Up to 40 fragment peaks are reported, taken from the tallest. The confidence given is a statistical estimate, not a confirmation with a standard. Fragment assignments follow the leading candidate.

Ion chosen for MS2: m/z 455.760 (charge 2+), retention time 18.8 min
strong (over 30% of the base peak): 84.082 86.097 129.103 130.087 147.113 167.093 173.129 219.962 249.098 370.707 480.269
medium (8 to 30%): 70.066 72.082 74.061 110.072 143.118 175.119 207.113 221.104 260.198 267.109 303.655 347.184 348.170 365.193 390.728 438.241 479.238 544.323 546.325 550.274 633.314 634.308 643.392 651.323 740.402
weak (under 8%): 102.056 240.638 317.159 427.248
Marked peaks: 86.097 imm(L/I), 147.113 y1, 129.103 y1-H2O, 130.087 y1-NH3, 84.082 imm(K-NH3), 370.707 y6²⁺, 143.118 a2, 651.323 b6, 110.072 imm(H), 633.314 b6-H2O, 550.274 b5, 365.193 b3, 260.198 y2, 347.184 b3-H2O, 546.325 y5, 740.402 y6, 479.238 b4, 74.061 imm(T), 317.159 b6-H2O²⁺, 427.248 y7²⁺
Assignment: GLH(+57.02)NATIK
Estimated confidence: high, 90%
Modified residues: carbamidomethylation on H3
Share of listed intensity explained: 62%
Bond coverage: 7 of 7
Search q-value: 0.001
Species: Drosophila melanogaster
Neutral mass: 909.505 Da

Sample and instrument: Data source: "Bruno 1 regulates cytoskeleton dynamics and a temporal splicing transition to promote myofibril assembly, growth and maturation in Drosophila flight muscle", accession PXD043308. Derived from Drosophila melanogaster. Experimental condition: material: flight muscle. Proteins were cut into peptides with trypsin. Measured on Q Exactive HF (HCD).